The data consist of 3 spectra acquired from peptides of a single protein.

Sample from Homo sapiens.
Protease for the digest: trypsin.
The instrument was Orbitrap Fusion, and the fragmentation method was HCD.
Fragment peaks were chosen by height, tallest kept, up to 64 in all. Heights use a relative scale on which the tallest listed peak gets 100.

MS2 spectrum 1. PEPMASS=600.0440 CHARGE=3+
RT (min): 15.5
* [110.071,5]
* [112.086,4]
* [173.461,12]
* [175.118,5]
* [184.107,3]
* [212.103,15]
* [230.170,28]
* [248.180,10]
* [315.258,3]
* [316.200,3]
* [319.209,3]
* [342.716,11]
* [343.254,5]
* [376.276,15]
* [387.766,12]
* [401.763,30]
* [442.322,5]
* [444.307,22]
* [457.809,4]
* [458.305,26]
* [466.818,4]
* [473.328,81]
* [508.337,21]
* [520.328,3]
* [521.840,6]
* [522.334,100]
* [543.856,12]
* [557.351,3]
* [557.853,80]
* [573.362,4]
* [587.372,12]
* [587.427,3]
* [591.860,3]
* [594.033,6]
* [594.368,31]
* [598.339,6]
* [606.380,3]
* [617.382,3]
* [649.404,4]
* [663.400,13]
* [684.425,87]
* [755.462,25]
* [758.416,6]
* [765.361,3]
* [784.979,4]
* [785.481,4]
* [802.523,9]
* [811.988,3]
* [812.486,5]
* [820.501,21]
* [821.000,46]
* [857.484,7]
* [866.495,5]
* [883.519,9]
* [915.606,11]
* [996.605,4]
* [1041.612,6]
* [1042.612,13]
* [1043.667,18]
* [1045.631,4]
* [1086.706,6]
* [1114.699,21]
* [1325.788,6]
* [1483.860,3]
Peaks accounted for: 376.276 [y1] | 473.328 [y2] | 587.372 [y3] | 684.425 [y4] | 342.716 [y4 2+] | 755.462 [y5] | 883.519 [y6] | 996.605 [y7] | 587.427 [b1] | 802.523 [b3] | 401.763 [b3 2+] | 915.606 [b4] | 458.305 [b4 2+] | 1043.667 [b5] | 522.334 [b5 2+] | 1114.699 [b6] | 557.853 [b6 2+] | 606.380 [b7 2+] | 1325.788 [b8] | 663.400 [b8 2+] | 866.495 [y6-NH3] | 1086.706 [a6] | 594.368 [prec-NH3 3+] | 184.107 [internal PN-CO] | 212.103 [internal PN] | 230.170 [intact tag]
Sequences that fit:
* (tmt)-K(tmt)SQIQAPNPK(tmt) | almost certain

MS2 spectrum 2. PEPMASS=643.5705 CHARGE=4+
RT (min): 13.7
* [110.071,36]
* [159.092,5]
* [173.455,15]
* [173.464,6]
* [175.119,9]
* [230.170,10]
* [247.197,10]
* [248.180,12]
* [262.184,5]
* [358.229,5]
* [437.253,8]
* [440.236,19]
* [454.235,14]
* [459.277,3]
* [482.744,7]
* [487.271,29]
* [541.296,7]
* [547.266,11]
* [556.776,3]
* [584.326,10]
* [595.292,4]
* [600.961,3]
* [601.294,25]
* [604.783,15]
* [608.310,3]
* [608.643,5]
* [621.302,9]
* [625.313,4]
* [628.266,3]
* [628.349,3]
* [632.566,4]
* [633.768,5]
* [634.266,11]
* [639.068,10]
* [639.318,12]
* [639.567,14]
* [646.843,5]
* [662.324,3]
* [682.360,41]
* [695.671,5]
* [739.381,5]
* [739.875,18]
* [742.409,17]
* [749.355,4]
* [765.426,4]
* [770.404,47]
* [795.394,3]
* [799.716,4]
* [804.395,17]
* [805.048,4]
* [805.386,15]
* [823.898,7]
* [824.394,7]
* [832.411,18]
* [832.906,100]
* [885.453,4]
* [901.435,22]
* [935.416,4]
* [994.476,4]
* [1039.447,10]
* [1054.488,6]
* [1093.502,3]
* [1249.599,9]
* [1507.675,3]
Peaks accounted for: 175.119 [y1] | 662.324 [y6] | 749.355 [y7] | 935.416 [y9] | 646.843 [y10 2+] | 682.360 [y11 2+] | 739.875 [y12 2+] | 804.395 [y13 2+] | 832.906 [y14 2+] | 901.435 [y15 2+] | 601.294 [y15 3+] | 994.476 [y16 2+] | 695.671 [y17 3+] | 358.229 [b1] | 487.271 [b2] | 584.326 [b3] | 770.404 [b4] | 454.235 [b5 2+] | 482.744 [b6 2+] | 547.266 [b7 2+] | 604.783 [b8 2+] | 608.310 [b12 3+] | 799.716 [b18 3+] | 795.394 [y13-H2O 2+] | 823.898 [y14-H2O 2+] | 824.394 [y14-NH3 2+] | 459.277 [a2] | 742.409 [a4] | 639.068 [prec-H2O 4+] | 639.318 [prec-NH3 4+] | 110.071 [immonium H] | 159.092 [immonium W] | 230.170 [intact tag] | 608.643 [b12 3+ isotope] | 639.567 [prec-NH3 4+ isotope]
Sequences that fit:
* (tmt)-QEPWHGEN(deam)AK(tmt)GESGQSTNR | almost certain

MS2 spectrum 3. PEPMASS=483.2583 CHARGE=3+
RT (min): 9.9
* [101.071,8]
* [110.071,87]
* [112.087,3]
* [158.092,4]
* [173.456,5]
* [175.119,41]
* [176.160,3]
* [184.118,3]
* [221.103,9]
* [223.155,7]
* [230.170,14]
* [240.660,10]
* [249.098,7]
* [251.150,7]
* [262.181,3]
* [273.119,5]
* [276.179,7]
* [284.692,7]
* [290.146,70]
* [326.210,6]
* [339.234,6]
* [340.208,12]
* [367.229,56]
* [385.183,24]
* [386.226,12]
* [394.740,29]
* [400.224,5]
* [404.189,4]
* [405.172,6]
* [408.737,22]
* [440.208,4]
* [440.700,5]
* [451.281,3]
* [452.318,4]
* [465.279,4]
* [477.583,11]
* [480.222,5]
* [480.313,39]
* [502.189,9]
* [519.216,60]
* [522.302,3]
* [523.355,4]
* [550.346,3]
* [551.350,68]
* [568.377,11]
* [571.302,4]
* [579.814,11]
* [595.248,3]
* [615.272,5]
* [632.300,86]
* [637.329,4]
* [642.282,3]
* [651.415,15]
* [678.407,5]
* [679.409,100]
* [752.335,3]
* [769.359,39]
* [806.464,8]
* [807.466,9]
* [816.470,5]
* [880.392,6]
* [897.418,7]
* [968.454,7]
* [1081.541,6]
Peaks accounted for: 175.119 [y1] | 290.146 [y2] | 405.172 [y3] | 519.216 [y4] | 632.300 [y5] | 769.359 [y6] | 385.183 [y6 2+] | 897.418 [y7] | 968.454 [y8] | 1081.541 [y9] | 367.229 [b1] | 184.118 [b1 2+] | 480.313 [b2] | 240.660 [b2 2+] | 551.350 [b3] | 276.179 [b3 2+] | 679.409 [b4] | 340.208 [b4 2+] | 816.470 [b5] | 408.737 [b5 2+] | 465.279 [b6 2+] | 522.302 [b7 2+] | 579.814 [b8 2+] | 637.329 [b9 2+] | 158.092 [y1-NH3] | 273.119 [y2-NH3] | 502.189 [y4-NH3] | 615.272 [y5-NH3] | 752.335 [y6-NH3] | 880.392 [y7-NH3] | 440.208 [y7-H2O 2+] | 440.700 [y7-NH3 2+] | 400.224 [b5-NH3 2+] | 571.302 [b8-NH3 2+] | 339.234 [a1] | 452.318 [a2] | 523.355 [a3] | 651.415 [a4] | 477.583 [prec-NH3 3+] | 223.155 [internal HL-CO] | 251.150 [internal HL] | 480.222 [internal HLNN(deam)] | 101.071 [immonium Q] | 110.071 [immonium H] | 112.087 [immonium R-NH3] | 230.170 [intact tag]
Sequences that fit:
* (tmt)-HLAQHLNN(deam)DR | almost certain

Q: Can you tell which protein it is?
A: Semenogelin-1 (SEMG1, P04279).

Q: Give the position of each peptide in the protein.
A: KSQIQAPNPK (385-394), QEPWHGENAKGESGQSTNR (395-413), HLAQHLNNDR (448-457).

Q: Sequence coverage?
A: In residues: 39 of 462, or 8%.